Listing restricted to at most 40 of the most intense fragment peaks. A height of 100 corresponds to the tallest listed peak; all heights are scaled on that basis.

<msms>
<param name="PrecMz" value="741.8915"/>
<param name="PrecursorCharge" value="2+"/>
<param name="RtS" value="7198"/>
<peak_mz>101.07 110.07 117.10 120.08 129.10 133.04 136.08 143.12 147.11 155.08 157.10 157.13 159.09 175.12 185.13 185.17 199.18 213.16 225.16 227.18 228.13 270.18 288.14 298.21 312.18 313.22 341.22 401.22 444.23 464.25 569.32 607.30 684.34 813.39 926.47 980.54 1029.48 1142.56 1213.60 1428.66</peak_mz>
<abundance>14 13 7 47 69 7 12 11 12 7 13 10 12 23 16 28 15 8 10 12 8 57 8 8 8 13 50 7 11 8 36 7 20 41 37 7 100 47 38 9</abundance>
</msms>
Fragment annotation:
175.12	y(1) +R
312.18	y(2) +H
569.32	y(5) +GSI
684.34	y(6) +D
813.39	y(7) +E
926.47	y(8) +I
1029.48	y(9) +C
1142.56	y(10) +L
1213.60	y(11) +A
607.30	y(11)^2+
157.10	b(2) +GV
270.18	b(3) +I
341.22	b(4) +A
129.10	a(2)
313.22	a(4)
157.13	internal IA-CO
185.13	internal IA
185.17	internal VI-CO
213.16	internal VI
288.14	internal ALC
298.21	internal IAL
401.22	internal IALC
110.07	immonium H
Putative peptide: GVIALCIEDGSIHR, probability 99%
Share of listed intensity explained: 76% | Backbone bonds with an ion: 10 of 13 | Order taken from the database: G1-V2, G10-I12

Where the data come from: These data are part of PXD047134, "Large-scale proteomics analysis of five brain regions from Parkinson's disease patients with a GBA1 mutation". The sample under study is from Homo sapiens. Sample details: material: brain tissue; clinical group: idiopathic Parkinson's disease. The proteins underwent trypsin digestion. Setup: Q Exactive HF, HCD.